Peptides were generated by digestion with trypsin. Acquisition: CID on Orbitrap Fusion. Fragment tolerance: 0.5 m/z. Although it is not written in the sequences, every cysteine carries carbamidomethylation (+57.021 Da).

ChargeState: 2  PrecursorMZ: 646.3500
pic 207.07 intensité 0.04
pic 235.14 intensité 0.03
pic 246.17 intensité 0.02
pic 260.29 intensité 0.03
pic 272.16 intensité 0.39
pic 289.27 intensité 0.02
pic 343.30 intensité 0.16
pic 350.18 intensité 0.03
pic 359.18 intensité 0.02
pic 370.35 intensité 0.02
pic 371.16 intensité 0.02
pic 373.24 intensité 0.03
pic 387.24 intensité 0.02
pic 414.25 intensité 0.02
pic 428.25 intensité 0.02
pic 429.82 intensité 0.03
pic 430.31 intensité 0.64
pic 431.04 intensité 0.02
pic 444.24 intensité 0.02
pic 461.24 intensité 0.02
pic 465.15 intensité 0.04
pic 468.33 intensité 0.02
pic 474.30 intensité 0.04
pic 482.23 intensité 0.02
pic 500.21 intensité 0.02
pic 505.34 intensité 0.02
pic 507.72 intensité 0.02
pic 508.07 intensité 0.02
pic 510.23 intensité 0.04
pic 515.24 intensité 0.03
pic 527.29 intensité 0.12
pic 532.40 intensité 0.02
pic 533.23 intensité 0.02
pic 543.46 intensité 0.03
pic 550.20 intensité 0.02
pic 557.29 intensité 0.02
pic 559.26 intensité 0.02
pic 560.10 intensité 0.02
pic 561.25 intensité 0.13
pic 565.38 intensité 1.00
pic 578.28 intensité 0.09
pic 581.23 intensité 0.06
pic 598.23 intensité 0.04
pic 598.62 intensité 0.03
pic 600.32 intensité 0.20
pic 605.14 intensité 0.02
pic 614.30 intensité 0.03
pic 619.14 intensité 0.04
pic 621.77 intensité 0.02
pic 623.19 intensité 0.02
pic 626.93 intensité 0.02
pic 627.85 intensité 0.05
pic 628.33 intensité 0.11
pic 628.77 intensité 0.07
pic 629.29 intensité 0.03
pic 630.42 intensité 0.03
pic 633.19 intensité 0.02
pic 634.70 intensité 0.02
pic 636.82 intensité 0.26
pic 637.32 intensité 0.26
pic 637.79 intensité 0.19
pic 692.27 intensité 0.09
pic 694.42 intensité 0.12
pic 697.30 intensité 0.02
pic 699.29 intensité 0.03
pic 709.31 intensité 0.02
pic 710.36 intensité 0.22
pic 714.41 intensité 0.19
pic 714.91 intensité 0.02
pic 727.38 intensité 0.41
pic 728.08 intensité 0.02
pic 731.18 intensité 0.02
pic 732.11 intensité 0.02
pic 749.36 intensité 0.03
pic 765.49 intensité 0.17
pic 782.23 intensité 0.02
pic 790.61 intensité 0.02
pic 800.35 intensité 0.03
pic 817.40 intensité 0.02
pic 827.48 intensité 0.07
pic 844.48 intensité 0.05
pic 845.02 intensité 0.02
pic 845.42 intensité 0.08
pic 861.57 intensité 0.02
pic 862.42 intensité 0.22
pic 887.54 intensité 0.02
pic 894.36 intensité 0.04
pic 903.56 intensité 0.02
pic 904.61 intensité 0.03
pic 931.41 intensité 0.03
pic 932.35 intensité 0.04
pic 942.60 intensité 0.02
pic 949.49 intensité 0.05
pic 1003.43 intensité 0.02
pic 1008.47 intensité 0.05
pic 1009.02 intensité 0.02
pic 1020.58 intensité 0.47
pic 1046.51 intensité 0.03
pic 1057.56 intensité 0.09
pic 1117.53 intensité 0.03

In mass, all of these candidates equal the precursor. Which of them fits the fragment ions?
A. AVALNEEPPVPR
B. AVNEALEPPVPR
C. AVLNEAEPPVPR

C, namely AVLNEAEPPVPR.

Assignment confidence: near certain
Annotation: 272.16 [y2]; 370.35 [a4]; 510.23 [b5-NH3]; 527.29 [b5]; 561.25 [y10++]; 565.38 [y5]; 581.23 [b6-NH3]; 637.32 [precursor-H2O++]; 694.42 [y6]; 709.31 [b7-H2O]; 710.36 [b7-NH3]; 727.38 [b7]; 765.49 [y7]; 1008.47 [y9]; 1020.58 [b10]; 1117.53 [b11]